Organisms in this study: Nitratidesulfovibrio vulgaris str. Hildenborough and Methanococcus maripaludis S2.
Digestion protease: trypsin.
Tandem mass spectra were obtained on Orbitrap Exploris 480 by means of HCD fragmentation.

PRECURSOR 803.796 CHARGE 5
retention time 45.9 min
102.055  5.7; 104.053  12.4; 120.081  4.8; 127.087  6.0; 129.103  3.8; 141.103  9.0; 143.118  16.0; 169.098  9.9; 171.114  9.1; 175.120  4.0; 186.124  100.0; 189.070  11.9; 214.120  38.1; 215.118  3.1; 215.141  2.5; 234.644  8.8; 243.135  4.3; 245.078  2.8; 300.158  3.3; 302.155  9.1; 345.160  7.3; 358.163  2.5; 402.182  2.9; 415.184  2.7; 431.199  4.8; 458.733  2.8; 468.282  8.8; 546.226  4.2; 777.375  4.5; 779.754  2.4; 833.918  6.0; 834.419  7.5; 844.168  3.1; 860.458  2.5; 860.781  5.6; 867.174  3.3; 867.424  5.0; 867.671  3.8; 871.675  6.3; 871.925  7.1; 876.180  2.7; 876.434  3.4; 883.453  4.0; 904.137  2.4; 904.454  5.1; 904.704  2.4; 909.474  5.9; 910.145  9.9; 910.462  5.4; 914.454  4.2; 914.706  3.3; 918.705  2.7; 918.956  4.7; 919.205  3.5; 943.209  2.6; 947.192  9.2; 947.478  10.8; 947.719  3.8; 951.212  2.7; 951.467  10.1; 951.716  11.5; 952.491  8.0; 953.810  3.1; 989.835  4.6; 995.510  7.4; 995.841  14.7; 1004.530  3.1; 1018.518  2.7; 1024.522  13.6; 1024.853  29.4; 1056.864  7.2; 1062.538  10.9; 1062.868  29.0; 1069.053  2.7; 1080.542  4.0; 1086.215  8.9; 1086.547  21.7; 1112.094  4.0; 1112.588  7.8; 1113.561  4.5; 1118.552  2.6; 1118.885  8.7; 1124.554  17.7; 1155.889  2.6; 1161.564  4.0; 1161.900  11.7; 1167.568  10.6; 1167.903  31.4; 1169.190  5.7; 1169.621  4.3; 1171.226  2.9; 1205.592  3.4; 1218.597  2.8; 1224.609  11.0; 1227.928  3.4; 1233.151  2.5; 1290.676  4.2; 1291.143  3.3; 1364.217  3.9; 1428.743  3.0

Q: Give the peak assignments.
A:
102.055: imm. E
104.053: imm. M
120.081: imm. F
143.118: GL-28 internal
171.114: GL internal
175.120: y1
186.124: a2
189.070: MG internal
214.120: b2
215.141: LE-28 internal
234.644: y3(2+)
243.135: LE internal
245.078: ED internal
300.158: GLE internal
302.155: MGL internal
345.160: b3
358.163: LED internal
402.182: b4
415.184: GLED internal
431.199: MGLE internal
458.733: y6(2+)
468.282: y3
777.375: y11(2+)
833.918: y12(2+)
834.419: y12(2+) iso1
860.458: y20(3+)
883.453: y13(2+)
909.474: y21(3+)
952.491: y22(3+)
995.510: y23(3+)
995.841: y23(3+) iso1
1004.530: y15(2+)
1024.522: y24(3+)
1024.853: y24(3+) iso1
1062.538: y25(3+)
1062.868: y25(3+) iso1
1086.215: y26(3+)
1086.547: y26(3+) iso1
1112.094: y17(2+)
1112.588: y17(2+) iso1
1124.554: y27(3+)
1167.568: y28(3+)
1167.903: y28(3+) iso1
1233.151: y19(2+)

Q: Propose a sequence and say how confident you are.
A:
1) NVMGLEDANSEEFNELSKNKVIYLMTEWFDHRR (confidence 99%)

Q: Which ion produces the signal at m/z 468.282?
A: At m/z 468.282: y3, corresponding to the last 3 residues (HRR), charge 1+.

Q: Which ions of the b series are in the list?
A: b2, b3 and b4.

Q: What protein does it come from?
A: CTP synthase (pyrG, Q72BL2, Nitratidesulfovibrio vulgaris), residues 394 to 426.

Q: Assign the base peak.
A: The annotation at m/z 186.124 is a2, which stands for the first 2 residues (NV), charge 1+, minus CO.